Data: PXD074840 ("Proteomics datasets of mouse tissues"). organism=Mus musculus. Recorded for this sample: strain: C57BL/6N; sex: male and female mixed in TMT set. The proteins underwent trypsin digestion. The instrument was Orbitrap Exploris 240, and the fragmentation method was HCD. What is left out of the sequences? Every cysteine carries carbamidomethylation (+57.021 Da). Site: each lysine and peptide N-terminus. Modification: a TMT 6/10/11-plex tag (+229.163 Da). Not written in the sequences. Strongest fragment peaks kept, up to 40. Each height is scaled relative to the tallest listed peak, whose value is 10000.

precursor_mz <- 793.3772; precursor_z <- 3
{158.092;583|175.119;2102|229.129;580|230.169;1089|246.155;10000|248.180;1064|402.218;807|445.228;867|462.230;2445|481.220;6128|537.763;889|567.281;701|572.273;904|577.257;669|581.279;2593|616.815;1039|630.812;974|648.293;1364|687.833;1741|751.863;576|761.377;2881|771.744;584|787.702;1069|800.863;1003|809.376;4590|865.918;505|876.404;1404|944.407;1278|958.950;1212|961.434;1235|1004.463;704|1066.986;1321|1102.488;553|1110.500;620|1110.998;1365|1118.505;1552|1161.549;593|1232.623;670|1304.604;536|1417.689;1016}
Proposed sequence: GDRCQDLSVNQDLADTDAR
Probability: 0.99
PTMs: only the fixed ones
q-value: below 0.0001
From protein: Annexin A1 (Anxa1, P10107)
Residues whose order the peaks leave open: G1-D2, R3-D6, T16-D17
Explained peaks: y2 at 246.155, b6^2 at 481.220, b12^2 at 809.376, y7 at 761.377, b8^2 at 581.279, y4 at 462.230, y1 at 175.119, b10^2 at 687.833, y10 at 1118.505, y8 at 876.404, y6 at 648.293, b17^2 at 1066.986, b6-NH3 at 944.407, b6 at 961.434, b15^2 at 958.950, cleaved tag at 230.169, precursor-NH3^3 at 787.702, y13 at 1417.689, b12-NH3^2 at 800.863, b9^2 at 630.812, b8-H2O^2 at 572.273, b7^2 at 537.763, b2 at 402.218, y9 at 1004.463, y5 at 577.257, b8 at 1161.549, y1-NH3 at 158.092, y2-NH3 at 229.129, b11^2 at 751.863, y12 at 1304.604, b13^2 at 865.918